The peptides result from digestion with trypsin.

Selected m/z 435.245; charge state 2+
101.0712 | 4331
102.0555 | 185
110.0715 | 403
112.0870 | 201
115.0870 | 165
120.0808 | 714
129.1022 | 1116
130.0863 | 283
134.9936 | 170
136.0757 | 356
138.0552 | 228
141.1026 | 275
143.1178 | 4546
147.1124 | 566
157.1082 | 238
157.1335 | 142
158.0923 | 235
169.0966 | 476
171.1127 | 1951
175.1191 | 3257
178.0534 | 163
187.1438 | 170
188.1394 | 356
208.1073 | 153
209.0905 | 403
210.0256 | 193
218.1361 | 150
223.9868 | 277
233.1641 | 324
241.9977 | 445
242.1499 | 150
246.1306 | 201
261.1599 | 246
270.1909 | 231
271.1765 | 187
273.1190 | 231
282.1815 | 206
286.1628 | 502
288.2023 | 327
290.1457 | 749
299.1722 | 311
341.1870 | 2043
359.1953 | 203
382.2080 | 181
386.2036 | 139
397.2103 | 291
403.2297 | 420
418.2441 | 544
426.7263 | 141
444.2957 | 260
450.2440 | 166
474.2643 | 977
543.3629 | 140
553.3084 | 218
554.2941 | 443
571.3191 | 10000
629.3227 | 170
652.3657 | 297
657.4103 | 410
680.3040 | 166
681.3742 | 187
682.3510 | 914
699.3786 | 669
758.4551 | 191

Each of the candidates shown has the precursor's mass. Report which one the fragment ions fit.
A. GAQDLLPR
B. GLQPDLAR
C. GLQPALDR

The answer is C, GLQPALDR.

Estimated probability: 99%
Fragment annotation:
- y1 +R, 175.1191
- y2 +D, 290.1457
- y3 +L, 403.2297
- y4 +A, 474.2643
- y5 +P, 571.3191
- y5++, 286.1628
- y6 +Q, 699.3786
- b2 +GL, 171.1127
- b3 +Q, 299.1722
- y1-H2O, 157.1082
- y1-NH3, 158.0923
- y2-NH3, 273.1190
- y3-NH3, 386.2036
- y5-H2O, 553.3084
- y5-NH3, 554.2941
- y6-H2O, 681.3742
- y6-NH3, 682.3510
- y6-H2O++, 341.1870
- a2, 143.1178
- a3, 271.1765
- PA-CO internal, 141.1026
- PA internal, 169.0966
- LQ internal, 242.1499
- PAL internal, 282.1815
- PALD internal, 397.2103
- imm(Q), 101.0712
- imm(R-NH3), 112.0870